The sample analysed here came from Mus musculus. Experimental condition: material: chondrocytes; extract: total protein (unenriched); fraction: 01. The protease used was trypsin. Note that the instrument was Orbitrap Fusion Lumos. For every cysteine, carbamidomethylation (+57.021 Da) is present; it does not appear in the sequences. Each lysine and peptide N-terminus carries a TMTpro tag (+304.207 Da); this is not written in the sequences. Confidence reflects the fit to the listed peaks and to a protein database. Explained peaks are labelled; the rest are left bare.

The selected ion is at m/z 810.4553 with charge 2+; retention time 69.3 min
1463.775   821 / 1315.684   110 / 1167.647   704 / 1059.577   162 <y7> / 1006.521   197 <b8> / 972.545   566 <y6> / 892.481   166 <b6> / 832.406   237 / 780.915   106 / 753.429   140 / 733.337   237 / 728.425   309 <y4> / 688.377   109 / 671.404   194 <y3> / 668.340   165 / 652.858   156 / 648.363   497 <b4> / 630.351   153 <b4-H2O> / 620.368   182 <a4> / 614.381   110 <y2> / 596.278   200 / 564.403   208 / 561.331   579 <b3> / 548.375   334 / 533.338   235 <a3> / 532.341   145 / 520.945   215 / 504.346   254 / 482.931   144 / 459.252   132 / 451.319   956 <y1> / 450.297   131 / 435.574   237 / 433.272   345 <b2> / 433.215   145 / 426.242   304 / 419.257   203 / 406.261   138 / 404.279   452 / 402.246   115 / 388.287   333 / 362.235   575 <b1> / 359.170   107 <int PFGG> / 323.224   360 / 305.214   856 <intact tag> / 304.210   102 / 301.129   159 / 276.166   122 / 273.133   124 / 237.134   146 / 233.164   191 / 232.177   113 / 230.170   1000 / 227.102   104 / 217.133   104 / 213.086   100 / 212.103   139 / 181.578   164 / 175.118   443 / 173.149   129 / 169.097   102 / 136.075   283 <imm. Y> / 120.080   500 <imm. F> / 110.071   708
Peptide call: GAQSPFGGYK 0.99
Mods: only the fixed ones
Mass error: -0.2 ppm
Share of listed intensity explained: 39%
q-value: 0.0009
Neutral mass: 1618.896 Da
Specificity: one end was not made by the enzyme
Stretches of unproven order: P5-F6